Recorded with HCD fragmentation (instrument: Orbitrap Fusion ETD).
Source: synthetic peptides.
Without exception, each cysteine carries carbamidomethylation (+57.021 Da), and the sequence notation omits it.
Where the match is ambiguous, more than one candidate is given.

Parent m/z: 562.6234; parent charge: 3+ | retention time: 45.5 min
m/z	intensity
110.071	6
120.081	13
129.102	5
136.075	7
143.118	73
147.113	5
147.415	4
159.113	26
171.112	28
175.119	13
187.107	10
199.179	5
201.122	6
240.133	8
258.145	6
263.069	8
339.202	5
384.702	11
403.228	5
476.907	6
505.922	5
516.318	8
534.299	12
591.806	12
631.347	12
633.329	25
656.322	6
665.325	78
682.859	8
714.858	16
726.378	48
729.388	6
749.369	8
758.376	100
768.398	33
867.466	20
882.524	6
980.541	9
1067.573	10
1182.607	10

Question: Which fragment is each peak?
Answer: 175.119 is y1, 403.228 is y3, 516.318 is y4, 631.347 is y5, 768.398 is y6, 384.702 is y6++, 867.466 is y7, 980.541 is y8, 1067.573 is y9, 534.299 is y9++, 1182.607 is y10, 591.806 is y10++, 665.325 is y11++, 714.858 is y12++, 476.907 is y12+++, 758.376 is y13++, 505.922 is y13+++, 171.112 is b2, 258.145 is b3, 633.329 is y11-CH4SO++, 656.322 is y11-H2O++, 682.859 is y12-CH4SO++, 726.378 is y13-CH4SO++, 749.369 is y13-H2O++, 240.133 is b3-H2O, 339.202 is b4-H2O, 143.118 is a2, 159.113 is int VS-CO, 187.107 is int VS, 201.122 is int SL, 263.069 is int M(ox)D, 110.071 is imm. H

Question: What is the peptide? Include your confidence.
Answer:
  AVSVM(ox)DSLVHDILDR, probability 0.99